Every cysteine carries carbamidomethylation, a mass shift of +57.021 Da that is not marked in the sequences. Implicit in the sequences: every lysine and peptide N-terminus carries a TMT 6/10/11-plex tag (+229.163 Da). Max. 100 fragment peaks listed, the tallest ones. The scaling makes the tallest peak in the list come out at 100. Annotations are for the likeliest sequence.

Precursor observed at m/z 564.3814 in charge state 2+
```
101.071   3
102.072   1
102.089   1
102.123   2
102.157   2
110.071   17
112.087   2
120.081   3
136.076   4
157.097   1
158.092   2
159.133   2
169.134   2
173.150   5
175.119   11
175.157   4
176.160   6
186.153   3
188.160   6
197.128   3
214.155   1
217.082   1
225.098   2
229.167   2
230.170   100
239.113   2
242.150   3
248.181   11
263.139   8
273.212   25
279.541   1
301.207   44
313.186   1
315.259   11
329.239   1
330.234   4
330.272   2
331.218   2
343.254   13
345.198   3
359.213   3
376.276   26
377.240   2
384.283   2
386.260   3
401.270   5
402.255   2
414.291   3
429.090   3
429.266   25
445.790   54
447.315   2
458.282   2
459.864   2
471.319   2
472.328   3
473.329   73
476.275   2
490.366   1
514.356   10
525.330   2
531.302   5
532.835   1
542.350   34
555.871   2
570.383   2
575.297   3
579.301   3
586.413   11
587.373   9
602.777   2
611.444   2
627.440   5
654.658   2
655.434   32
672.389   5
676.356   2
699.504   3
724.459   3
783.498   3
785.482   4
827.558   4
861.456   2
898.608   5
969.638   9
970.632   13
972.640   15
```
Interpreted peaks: 230.170 [whole tag] | 273.212 [a1] | 301.207 [b1] | 376.276 [y1] | 473.329 [y2] | 555.871 [p-17(2+)] | 627.440 [a5] | 655.434 [b5] | 827.558 [y6]
Proposed sequence: AALVAPK
Estimated confidence: 65%
Observed mass: 1126.748 Da

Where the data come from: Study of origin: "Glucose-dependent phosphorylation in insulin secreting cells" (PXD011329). Sample from Rattus norvegicus. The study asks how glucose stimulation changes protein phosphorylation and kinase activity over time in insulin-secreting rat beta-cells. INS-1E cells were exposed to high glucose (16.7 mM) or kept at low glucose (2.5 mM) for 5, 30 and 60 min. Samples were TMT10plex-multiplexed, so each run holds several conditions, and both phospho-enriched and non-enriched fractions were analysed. The sample: strain: INS-1E; material: cell lysate; medium: Krebs-Ringer bicarbonate HEPES buffer; multiplexed conditions: high glucose 16.7 mM and low glucose 2.5 mM at 5, 30 and 60 min. The sample was digested using trypsin. MS used: LTQ Orbitrap Elite.